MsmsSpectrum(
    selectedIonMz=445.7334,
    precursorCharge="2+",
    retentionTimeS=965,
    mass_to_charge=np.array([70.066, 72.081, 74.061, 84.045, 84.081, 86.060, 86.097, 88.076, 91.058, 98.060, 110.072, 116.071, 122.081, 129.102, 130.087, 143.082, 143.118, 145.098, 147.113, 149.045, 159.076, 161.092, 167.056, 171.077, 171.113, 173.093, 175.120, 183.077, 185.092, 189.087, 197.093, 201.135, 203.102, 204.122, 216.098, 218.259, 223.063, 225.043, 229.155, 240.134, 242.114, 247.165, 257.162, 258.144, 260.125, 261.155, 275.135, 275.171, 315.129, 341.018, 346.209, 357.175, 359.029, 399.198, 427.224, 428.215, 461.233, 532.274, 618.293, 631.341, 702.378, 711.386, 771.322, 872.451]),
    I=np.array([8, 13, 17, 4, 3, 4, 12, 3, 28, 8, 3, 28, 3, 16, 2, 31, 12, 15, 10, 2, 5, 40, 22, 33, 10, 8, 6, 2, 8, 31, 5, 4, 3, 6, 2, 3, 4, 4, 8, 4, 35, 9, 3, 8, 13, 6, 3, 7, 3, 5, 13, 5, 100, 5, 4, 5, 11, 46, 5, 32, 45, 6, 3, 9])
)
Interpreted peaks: y1 147.113, y2 275.171, y3 346.209, y4 461.233, y5 532.274, y6 631.341, y7 702.378, b2 189.087, b3 260.125, y1-H2O 129.102, y1-NH3 130.087, y2-H2O 257.162, y2-NH3 258.144, b2-H2O 171.077, b3-H2O 242.114, a2 161.092, int AV-CO 143.118, int TA-CO 145.098, int AV 171.113, int TA 173.093, int DAQ 315.129, int AVAD 357.175, immonium V 72.081, immonium T 74.061, immonium Q-NH3 84.045, immonium K-NH3 84.081
Sequence: STAVADAQK
Probability correct: 0.99
Mods: none; Share of listed intensity explained: 54%; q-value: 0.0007; Species: Homo sapiens; Observed mass: 889.452 Da; Order not fixed by the main ion series: S1-T2

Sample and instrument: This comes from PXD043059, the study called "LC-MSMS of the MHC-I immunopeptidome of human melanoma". The sample analysed here came from Homo sapiens. Experimental condition: extract: MHC class I immunoprecipitated peptides. Protease digestion: not performed. Measurements were performed with orbitrap as the instrument.